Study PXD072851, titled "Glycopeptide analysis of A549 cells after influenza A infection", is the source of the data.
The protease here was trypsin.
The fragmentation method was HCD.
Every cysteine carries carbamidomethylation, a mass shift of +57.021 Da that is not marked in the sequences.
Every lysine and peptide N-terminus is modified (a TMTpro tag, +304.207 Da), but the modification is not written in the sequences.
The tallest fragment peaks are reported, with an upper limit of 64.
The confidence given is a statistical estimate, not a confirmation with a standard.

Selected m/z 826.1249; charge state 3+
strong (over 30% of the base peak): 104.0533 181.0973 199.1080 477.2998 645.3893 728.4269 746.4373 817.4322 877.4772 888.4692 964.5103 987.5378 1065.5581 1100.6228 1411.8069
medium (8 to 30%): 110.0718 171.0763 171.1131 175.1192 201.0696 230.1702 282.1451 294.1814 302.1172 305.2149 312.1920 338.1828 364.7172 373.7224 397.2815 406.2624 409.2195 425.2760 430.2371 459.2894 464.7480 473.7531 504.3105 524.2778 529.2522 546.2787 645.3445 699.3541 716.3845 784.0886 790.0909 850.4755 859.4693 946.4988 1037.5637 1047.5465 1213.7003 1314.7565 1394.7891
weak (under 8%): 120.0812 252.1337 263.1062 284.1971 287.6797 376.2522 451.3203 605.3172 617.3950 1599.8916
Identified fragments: 175.12: y1 +R | 338.18: y2 +Y | 409.22: y3 +A | 546.28: y4 +H | 645.34: y5 +V | 716.38: y6 +A | 817.43: y7 +T | 888.47: y8 +A | 987.54: y9 +V | 1100.62: y10 +L | 1213.70: y11 +I | 1314.76: y12 +T | 1411.81: y13 +P | 1599.89: y15 +ST | 406.26: b1 +T | 477.30: b2 +A | 645.39: b4 +PA | 746.44: b5 +T | 877.48: b6 +M | 964.51: b7 +S | 1065.56: b8 +T | 529.25: y4-NH3 | 699.35: y6-NH3 | 1394.79: y13-NH3 | 459.29: b2-H2O | 728.43: b5-H2O | 859.47: b6-H2O | 946.50: b7-H2O | 1047.55: b8-H2O | 617.40: a4 | 1037.56: a8 | 171.11: internal VA | 181.10: internal TP-H2O | 199.11: internal TP | 284.20: internal LVA | 294.18: internal PTI-H2O | 312.19: internal PTI | 397.28: internal ILVA | 425.28: internal PTIL | 104.05: imm M | 110.07: imm H | 305.21: cleaved tag
Rank 1: TAPATMSTPTILVATAVHAYR
Confidence: secure, 99%
Could also be: none close
Formula: C104[13C]7H183N27[15N]2O32S | Explained intensity: 82% | Bond coverage: 19 of 20 | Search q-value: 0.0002 | Protein's organism: Homo sapiens